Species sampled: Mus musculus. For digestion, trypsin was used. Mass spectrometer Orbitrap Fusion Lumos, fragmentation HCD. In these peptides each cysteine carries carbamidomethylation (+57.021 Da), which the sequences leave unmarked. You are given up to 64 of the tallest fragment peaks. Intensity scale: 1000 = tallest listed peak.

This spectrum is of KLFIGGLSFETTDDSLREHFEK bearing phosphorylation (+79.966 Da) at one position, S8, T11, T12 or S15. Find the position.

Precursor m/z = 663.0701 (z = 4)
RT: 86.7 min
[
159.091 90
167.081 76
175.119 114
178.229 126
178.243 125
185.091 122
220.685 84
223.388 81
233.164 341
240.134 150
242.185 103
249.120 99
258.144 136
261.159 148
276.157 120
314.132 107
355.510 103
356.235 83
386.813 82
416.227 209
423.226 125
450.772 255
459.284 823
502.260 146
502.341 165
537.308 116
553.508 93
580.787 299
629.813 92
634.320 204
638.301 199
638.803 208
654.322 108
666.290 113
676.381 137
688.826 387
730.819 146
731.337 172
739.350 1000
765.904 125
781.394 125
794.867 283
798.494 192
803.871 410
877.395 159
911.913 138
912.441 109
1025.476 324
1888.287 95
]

For y12++ at 739.350, y13++ at 803.871 and y14++ at 877.395, S8 gives a match and placement on T11 gives none. The fragment evidence, y11++ at 688.826, y12++ at 739.350 and y13++ at 803.871, agrees with S8 but not with T12. Fits S8, not S15: y11++ at 688.826, y12++ at 739.350 and y13++ at 803.871. Site assignment: S8 (KLFIGGLS(+79.97)FETTDDSLREHFEK).

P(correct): 99%
What each peak is:
  233.16 int(LF-CO)
  242.19 b2
  258.14 y2-H2O
  261.16 int(LF)
  276.16 y2
  356.24 b7-H2O++
  423.23 y3
  502.34 b4
  580.79 y9++
  638.30 y10++
  638.80 y10++ isotope
  654.32 b17+++
  688.83 y11++
  739.35 y12++
  794.87 y13-H2O++
  798.49 b8-H3PO4
  803.87 y13++
  877.40 y14++
  911.91 y15-H3PO4++
  1025.48 y18-H3PO4++